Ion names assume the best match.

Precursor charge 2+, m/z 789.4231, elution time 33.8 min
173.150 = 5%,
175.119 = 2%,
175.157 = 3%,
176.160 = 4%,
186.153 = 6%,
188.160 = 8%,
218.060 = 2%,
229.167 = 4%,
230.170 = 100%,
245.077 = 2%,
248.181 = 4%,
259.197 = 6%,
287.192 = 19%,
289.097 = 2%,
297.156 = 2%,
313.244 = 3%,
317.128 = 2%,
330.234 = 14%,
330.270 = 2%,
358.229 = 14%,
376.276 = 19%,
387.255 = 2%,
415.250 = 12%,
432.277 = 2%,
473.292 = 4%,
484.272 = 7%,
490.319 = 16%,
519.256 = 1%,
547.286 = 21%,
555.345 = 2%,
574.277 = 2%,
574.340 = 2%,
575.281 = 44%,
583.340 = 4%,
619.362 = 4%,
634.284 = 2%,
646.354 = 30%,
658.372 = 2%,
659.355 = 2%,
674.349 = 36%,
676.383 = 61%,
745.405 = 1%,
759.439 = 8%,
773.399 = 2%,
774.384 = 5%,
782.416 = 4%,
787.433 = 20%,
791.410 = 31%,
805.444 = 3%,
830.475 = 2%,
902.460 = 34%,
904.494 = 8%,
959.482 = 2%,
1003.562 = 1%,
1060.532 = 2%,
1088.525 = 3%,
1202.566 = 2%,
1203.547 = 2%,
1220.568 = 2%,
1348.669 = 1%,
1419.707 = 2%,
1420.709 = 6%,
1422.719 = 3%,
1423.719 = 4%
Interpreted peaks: 376.276 y1; 490.319 y2; 619.362 y3; 676.383 y4; 791.410 y5; 904.494 y6; 1003.562 y7; 287.192 b1; 358.229 b2; 415.250 b3; 575.281 b4; 674.349 b5; 787.433 b6; 902.460 b7; 959.482 b8; 1088.525 b9; 1202.566 b10; 473.292 y2-17; 658.372 y4-18; 659.355 y4-17; 773.399 y5-18; 774.384 y5-17; 259.197 a1; 330.234 a2; 387.255 a3; 547.286 a4; 646.354 a5; 759.439 a6; 1060.532 a9; 218.060 int GC(+57.02); 289.097 int AGC(+57.02); 317.128 int GC(+57.02)V; 230.170 tag ion
Hits: {"(+229.16)-GAGC(+57.02)VIN(+0.98)GENK(+229.16)": "almost certain"}
PTMs: a TMT 6/10/11-plex tag on the N-terminus, carbamidomethylation on C4, deamidation on N7 and a TMT 6/10/11-plex tag on K11
Elemental formula: C60[13C]8H114N16[15N]2O22S
Calculated mass: 1576.8285 Da
Error: +2.0 ppm
Explained intensity: 84%
Protein match: Glutamate dehydrogenase (gdh, Q9NGT0)
Residues: 877-887
Organism: Plasmodium falciparum
Observed mass: 1576.832 Da
Residues the ladder does not order: none

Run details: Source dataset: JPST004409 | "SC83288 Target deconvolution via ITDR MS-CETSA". Organism of origin: Plasmodium falciparum. Sample details: run type: fraction series; material: live cells; treatment: SC83288 dose series and vehicle (DMSO); thermal challenge temperature: 37 °C; TMT channels: 10-point SC83288 concentration range and DMSO; fraction: 8. Protein cleavage by trypsin. Mass spectrometer: Q Exactive. Fragmentation method: HCD.